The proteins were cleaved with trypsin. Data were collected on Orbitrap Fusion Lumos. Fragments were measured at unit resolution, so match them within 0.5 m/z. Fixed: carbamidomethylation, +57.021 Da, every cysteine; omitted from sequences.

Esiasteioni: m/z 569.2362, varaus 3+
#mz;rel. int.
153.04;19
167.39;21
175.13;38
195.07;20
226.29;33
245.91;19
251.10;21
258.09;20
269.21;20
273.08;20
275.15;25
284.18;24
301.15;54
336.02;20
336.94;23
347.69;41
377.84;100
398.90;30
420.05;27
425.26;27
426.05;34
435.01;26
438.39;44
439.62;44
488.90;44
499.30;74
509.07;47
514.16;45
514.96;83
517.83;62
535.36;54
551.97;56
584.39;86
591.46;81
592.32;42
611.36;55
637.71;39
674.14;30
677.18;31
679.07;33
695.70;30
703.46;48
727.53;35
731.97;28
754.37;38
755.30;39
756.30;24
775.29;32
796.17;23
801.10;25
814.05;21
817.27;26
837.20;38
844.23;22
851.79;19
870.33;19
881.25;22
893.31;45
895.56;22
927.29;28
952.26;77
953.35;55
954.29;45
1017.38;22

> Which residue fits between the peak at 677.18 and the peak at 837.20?
The separation is 160.02, consistent with cysteine (C) with carbamidomethylation at residue mass 160.03.

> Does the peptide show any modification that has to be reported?
No, none to report.

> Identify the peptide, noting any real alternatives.
YHCTDCDYTTNKK (confidence 99%)

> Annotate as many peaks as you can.
195.07 y3²⁺; 245.91 y4²⁺; 273.08 a2; 275.15 y2; 301.15 b2; 377.84 y6²⁺; 591.46 y5; 592.32 y5 13C; 677.18 b5; 703.46 y11²⁺; 754.37 y6; 837.20 b6; 952.26 b7; 953.35 b7 13C

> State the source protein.
Zinc finger Y-chromosomal protein (ZFY, P08048), residues 452 to 464.

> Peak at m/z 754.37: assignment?
m/z 754.37 is due to y6, that is, the last 6 residues (YTTNKK), charge 1+.

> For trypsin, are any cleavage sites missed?
1, C-terminal to K12.